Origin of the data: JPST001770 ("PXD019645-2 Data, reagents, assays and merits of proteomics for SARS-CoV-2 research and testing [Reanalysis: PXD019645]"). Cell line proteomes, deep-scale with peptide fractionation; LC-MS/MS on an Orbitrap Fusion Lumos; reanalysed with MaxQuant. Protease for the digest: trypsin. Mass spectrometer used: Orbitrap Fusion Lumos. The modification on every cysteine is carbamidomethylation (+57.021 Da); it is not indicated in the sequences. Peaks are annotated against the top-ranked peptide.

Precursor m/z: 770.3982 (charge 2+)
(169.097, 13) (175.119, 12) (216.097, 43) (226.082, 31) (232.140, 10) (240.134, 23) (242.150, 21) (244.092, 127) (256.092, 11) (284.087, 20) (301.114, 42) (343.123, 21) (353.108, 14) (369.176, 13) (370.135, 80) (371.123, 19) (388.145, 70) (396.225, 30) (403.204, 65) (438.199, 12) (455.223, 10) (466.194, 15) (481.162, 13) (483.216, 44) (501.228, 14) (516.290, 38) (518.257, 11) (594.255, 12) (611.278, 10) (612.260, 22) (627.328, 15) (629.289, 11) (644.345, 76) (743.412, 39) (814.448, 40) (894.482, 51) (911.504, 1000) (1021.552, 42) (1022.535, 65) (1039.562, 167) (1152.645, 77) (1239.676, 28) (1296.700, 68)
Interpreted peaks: 175.119 (y1) | 232.140 (y2) | 403.204 (y4) | 516.290 (y5) | 644.345 (y6) | 743.412 (y7) | 814.448 (y8) | 911.504 (y9) | 1039.562 (y10) | 1152.645 (y11) | 1239.676 (y12) | 1296.700 (y13) | 244.092 (b2) | 301.114 (b3) | 388.145 (b4) | 501.228 (b5) | 629.289 (b6) | 894.482 (y9-NH3) | 1022.535 (y10-NH3) | 226.082 (b2-H2O) | 284.087 (b3-NH3) | 370.135 (b4-H2O) | 371.123 (b4-NH3) | 483.216 (b5-H2O) | 611.278 (b6-H2O) | 612.260 (b6-NH3) | 216.097 (a2) | 169.097 (internal PA) | 242.150 (internal LQ) | 396.225 (internal QPAV)
ID: NEGSLQPAVQIGNGR (very high, 99%)
Mods: none; Theoretical neutral mass: 1538.7801 Da; Intensity explained: 92%; Bonds covered: 12 of 14; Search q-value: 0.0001; Order not fixed by the main ion series: N1-E2, G12-N13